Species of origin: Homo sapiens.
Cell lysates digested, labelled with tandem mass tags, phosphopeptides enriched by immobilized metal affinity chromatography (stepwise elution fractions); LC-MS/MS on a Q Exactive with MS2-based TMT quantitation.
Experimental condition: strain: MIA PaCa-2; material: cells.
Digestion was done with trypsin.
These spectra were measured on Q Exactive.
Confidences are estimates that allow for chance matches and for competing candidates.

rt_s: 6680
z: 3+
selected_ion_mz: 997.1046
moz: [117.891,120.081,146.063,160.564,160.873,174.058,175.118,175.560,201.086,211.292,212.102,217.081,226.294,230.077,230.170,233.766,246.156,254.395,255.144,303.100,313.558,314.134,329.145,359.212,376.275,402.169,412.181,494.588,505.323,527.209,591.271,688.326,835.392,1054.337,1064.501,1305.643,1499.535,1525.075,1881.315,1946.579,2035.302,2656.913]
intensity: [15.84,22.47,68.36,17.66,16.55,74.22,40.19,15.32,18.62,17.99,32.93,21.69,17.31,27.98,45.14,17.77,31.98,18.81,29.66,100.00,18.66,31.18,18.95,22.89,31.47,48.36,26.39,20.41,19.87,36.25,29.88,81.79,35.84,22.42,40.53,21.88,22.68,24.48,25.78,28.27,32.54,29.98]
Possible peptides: {"[+42.0106]-MEVGGDTAAPAPGGAEDLEDTQFPSEEAR": "90%"}
Modifications: acetylation on the N-terminus
Precursor mass error: -0.4 ppm
Bonds covered: 9 of 28
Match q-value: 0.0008
Neutral mass: 2988.292 Da
Order taken from the database: G4-D20, T21-Q22, S25-E27
Peak annotations: 175.12: y1 +R, 246.16: y2 +A, 591.27: y5 +SEE, 688.33: y6 +P, 835.39: y7 +F, 1064.50: y9 +TQ, 174.06: b1 +[+42.0106]-M, 303.10: b2 +E, 402.17: b3 +V, 146.06: a1, 201.09: int. AE, 212.10: int. PGG, 217.08: int. DT, 230.08: int. GGD, 314.13: int. PSE, 329.15: int. VGGD, 412.18: int. PGGAE, 527.21: int. PGGAED, 120.08: imm F